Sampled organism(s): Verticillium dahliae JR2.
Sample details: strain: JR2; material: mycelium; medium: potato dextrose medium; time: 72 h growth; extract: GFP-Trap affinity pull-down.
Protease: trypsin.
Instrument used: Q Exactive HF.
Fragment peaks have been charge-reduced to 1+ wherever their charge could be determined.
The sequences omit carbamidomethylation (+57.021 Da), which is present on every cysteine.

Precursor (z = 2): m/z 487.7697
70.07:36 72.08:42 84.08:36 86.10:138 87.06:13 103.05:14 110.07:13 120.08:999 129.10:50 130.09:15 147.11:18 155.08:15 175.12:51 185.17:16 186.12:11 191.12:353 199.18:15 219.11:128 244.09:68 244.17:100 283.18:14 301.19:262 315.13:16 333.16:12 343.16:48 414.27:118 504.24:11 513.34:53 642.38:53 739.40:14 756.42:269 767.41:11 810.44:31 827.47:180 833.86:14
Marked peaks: 147.11 -> y1 +K, 244.17 -> y2 +P, 301.19 -> y3 +G, 414.27 -> y4 +I, 513.34 -> y5 +V, 642.38 -> y6 +E, 756.42 -> y7 +N, 827.47 -> y8 +A, 219.11 -> b2 +FA, 333.16 -> b3 +N, 129.10 -> y1-H2O, 130.09 -> y1-NH3, 283.18 -> y3-H2O, 739.40 -> y7-NH3, 810.44 -> y8-NH3, 191.12 -> a2, 155.08 -> internal GP, 244.09 -> internal NE, 315.13 -> internal ANE, 343.16 -> internal NEV, 70.07 -> P immonium, 72.08 -> V immonium, 84.08 -> K-NH3 immonium, 86.10 -> L/I immonium, 87.06 -> N immonium, 120.08 -> F immonium
Candidates:
1) FANEVIGPK	0.99
Molecular formula: C45H71N11O13; Monoisotopic mass: 973.5233 Da; Precursor error: +1.6 ppm; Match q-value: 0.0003; Precursor neutral mass: 973.525 Da